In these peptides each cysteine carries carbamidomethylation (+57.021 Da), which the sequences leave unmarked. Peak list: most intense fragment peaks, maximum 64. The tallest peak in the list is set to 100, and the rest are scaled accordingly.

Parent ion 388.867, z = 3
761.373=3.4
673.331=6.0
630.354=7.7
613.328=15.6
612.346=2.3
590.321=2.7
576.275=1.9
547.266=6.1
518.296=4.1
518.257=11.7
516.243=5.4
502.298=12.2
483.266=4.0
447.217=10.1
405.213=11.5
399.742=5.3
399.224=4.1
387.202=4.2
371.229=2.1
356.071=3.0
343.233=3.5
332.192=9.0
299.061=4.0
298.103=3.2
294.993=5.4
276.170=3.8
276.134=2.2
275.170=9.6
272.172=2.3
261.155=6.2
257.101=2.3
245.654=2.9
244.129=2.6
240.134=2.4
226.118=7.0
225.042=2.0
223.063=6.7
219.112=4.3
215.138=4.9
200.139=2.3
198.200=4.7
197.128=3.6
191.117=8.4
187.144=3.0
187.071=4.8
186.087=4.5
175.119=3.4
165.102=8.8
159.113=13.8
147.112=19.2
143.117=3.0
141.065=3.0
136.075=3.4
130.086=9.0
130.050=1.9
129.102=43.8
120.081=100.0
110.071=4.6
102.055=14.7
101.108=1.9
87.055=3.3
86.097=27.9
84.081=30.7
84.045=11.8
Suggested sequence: FKEIEADANK
Assignment confidence: 0.99
Modified residues: none
Chemical formula: C51H81N13O18
Intensity explained: 62%
Fragment assignments:
- 84.045: Imm-E-H2O
- 84.081: Imm-K-NH3
- 86.097: Imm-L/I
- 87.055: Imm-N
- 101.108: Imm-K
- 102.055: Imm-E
- 120.081: Imm-F
- 129.102: y1-H2O
- 130.086: y1-NH3
- 147.112: y1
- 186.087: internal AN
- 187.071: internal AD
- 244.129: y2-NH3
- 261.155: y2
- 276.170: b2
- 332.192: y3
- 371.229: internal KEI
- 387.202: b3-H2O
- 405.213: b3
- 447.217: y4
- 518.257: y5
- 518.296: b4

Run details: Species: Schistosoma mansoni. Recorded for this sample: material: esophageal fragment of adult worm; time: adult, 45 days after mouse infection. The proteins had been digested by trypsin. MS used: Q Exactive HF.